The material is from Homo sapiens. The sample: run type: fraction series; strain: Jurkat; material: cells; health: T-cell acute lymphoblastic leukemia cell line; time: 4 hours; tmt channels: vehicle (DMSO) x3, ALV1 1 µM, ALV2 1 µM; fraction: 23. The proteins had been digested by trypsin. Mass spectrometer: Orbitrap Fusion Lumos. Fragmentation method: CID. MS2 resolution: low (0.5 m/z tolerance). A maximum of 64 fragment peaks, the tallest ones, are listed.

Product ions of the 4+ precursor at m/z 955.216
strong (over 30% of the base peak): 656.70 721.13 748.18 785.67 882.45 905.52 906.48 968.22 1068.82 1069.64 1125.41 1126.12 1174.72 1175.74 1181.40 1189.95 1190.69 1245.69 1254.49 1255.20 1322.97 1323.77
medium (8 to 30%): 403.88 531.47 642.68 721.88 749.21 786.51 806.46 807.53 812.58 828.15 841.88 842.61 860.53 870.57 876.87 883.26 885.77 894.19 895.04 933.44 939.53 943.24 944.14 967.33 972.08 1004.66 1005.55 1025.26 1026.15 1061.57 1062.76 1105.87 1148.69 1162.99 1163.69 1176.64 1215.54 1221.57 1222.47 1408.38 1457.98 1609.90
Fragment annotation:
  1254.49 y18 2+
  1068.82 y15 2+
  785.67 b12 2+
  1189.95 y17 2+
  882.45 y19 3+
  1125.41 y16 2+
  1174.72 b9
  1322.97 y19 2+
  721.13 b11 2+
  1175.74 b9 isotope
  656.70 b10 2+
  748.18 y10 2+
  905.52 b6
  1004.66 b7
  894.19 y12 2+
  1061.57 b8
  806.46 b5
  943.24 b15 2+
  1025.26 y14 2+
  1005.55 b7 isotope
  1162.99 b18 2+
  807.53 b5 isotope
  860.53 y5
  812.58 y11 2+
  841.88 b13 2+
  403.88 b5 2+
  885.77 b14 2+
  972.08 y22 3+
  531.47 b8 2+
First choice: [TMT6plex]-NYNQGVVGLHEEISDFYEYMSPRPEEEK[TMT6plex] (prob. 0.99)
Modifications: a TMT 6/10/11-plex tag on the N-terminus and a TMT 6/10/11-plex tag on K28
Calculated mass: 3816.8347 Da
Bonds covered: 15 of 27
From protein: Terminal nucleotidyltransferase 4B (TENT4B, Q8NDF8)
Protein's organism: Homo sapiens
Precursor neutral mass: 3816.835 Da